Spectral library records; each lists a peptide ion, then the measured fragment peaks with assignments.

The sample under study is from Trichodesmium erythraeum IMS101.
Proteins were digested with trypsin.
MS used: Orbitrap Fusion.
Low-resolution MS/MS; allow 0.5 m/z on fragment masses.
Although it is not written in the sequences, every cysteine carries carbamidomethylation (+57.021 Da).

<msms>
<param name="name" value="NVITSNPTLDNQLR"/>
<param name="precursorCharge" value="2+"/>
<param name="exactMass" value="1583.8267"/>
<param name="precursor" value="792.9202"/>
<x>158.1 175.1 186.1 199.1 214.0 215.1 230.1 284.1 327.2 476.4 482.1 527.3 530.3 536.3 536.8 542.2 552.2 555.3 558.1 572.3 574.2 583.2 589.2 591.4 600.2 609.5 617.3 619.1 646.1 650.7 685.3 701.3 703.3 705.0 711.2 714.5 719.6 725.3 727.9 730.0 756.5 758.3 772.0 774.8 805.8 819.3 825.2 844.6 851.1 859.4 869.8 898.5 933.4 953.4 956.5 957.5 1062.4 1070.5 1095.6 1157.5 1158.6 1258.6 1259.6 1372.8</x>
<y>204 147 380 138 191 240 153 133 289 148 156 126 549 176 126 153 156 174 173 310 155 145 179 159 129 134 152 125 126 151 126 185 134 333 159 371 522 312 561 224 209 166 146 314 137 136 149 367 276 124 145 176 124 154 999 440 126 273 124 240 167 510 133 201</y>
<ann>"y1-NH3" "y1" "a2" "" "b2" "" "" "" "b3" "" "" "" "y4" "" "" "" "" "" "" "" "" "" "" "" "" "" "" "" "" "" "" "" "" "" "" "" "" "" "" "" "" "y6" "" "" "" "" "" "" "" "y7" "" "" "" "" "y8" "y8 iso1" "" "y9" "" "y10" "y10 iso1" "y11" "y11 iso1" ""</ann>
</msms>
How sure: very strong